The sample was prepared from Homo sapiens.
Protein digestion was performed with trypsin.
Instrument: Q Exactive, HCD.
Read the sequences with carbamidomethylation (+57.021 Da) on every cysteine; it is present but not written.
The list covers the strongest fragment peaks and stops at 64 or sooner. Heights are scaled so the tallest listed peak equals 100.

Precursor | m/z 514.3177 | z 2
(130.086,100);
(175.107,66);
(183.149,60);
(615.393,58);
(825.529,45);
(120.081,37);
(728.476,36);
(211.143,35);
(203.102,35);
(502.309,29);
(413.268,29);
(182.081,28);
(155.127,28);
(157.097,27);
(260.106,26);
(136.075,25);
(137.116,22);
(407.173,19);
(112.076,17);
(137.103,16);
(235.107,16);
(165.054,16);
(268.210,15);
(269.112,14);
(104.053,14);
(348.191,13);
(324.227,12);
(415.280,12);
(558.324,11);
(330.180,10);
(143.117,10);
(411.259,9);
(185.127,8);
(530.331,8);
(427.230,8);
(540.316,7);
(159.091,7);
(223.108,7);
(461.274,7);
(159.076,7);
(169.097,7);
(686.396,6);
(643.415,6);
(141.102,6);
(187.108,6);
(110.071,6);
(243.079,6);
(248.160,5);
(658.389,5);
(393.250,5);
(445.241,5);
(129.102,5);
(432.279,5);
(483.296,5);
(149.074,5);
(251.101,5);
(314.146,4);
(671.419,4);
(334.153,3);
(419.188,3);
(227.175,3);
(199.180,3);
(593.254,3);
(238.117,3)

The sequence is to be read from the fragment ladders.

The precursor at m/z 514.3177, charge 2+, has a neutral mass of 1026.621 Da.

Reading the y ions from the C-terminus, with water plus a proton (19.018) as the start:
y1 155.127: +136.109 = K(+8.01)
y2 268.210: +113.083 = L/I
y3 415.280: +147.070 = F
y4 502.309: +87.029 = S
y5 615.393: +113.084 = L/I
y6 728.476: +113.083 = L/I
y7 825.529: +97.053 = P
Subtract the last y ion from the whole peptide (MH+): 202.10 = perhaps T + T

What the steps support is <202.10>PLLSFLK(+8); they leave the rest open. I and L are not distinguished.

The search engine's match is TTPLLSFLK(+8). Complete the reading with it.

Gap 202.10 -> TT (202.095)
Calculated mass 1026.620 Da; observed 1026.621 Da.

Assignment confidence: very strong
Identified fragments:
155.127 → y1 +K(+8)
268.210 → y2 +L
415.280 → y3 +F
502.309 → y4 +S
615.393 → y5 +L
728.476 → y6 +L
825.529 → y7 +P
413.268 → y7++
203.102 → b2 +TT
137.116 → y1-H2O
175.107 → a2
324.227 → int(PLL)
330.180 → int(LSF-H2O)
348.191 → int(LSF)
411.259 → int(PLLS)
461.274 → int(LLSF)
558.324 → int(PLLSF)
120.081 → imm. F